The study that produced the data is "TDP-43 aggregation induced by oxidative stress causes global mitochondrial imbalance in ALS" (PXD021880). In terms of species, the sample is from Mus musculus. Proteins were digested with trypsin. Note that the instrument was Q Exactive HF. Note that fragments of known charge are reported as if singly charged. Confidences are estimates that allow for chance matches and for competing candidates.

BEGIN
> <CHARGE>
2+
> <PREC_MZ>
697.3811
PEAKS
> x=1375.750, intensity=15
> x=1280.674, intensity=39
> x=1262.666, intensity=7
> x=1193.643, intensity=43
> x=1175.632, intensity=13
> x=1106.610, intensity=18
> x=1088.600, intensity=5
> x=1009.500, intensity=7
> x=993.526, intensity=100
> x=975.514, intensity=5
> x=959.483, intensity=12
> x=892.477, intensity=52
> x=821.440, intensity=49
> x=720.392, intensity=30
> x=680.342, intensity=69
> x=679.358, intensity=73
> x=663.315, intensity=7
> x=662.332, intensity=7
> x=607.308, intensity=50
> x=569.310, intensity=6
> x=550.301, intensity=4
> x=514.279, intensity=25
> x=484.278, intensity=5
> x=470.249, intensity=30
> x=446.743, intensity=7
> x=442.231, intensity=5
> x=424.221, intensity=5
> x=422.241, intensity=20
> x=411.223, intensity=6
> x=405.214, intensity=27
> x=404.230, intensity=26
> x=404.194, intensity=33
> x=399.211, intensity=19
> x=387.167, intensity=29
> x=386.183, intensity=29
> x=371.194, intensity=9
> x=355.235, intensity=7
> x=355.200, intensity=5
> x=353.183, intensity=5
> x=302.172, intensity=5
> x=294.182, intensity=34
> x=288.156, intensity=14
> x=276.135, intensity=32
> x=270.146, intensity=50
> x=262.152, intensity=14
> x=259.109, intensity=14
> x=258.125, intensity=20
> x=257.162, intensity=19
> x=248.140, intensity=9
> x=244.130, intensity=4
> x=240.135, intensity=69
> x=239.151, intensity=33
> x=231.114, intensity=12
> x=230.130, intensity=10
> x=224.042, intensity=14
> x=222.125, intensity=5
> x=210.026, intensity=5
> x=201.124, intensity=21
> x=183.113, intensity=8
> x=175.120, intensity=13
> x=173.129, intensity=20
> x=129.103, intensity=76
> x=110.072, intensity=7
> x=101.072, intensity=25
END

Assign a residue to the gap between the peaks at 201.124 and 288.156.
For a gap of 87.032, the match is serine (S), with residue mass 87.032.

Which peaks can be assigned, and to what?
175.120 -> y1; 262.152 -> y2; 399.211 -> y3; 470.249 -> y4; 607.308 -> y5; 720.392 -> y6; 821.440 -> y7; 411.223 -> y7++; 892.477 -> y8; 446.743 -> y8++; 993.526 -> y9; 1106.610 -> y10; 1193.643 -> y11; 1280.674 -> y12; 201.124 -> b2; 288.156 -> b3; 975.514 -> y9-H2O; 1088.600 -> y10-H2O; 1175.632 -> y11-H2O; 1262.666 -> y12-H2O; 183.113 -> b2-H2O; 270.146 -> b3-H2O; 484.278 -> b5-H2O; 173.129 -> a2; 302.172 -> internal-SLT; 110.072 -> immonium H

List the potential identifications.
ISSLTATLHAHSR (99%)

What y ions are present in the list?
y1, y2, y3, y4, y5, y6, y7, y8, y9, y10, y11 and y12.

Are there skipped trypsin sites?
No.

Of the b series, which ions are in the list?
b2 and b3.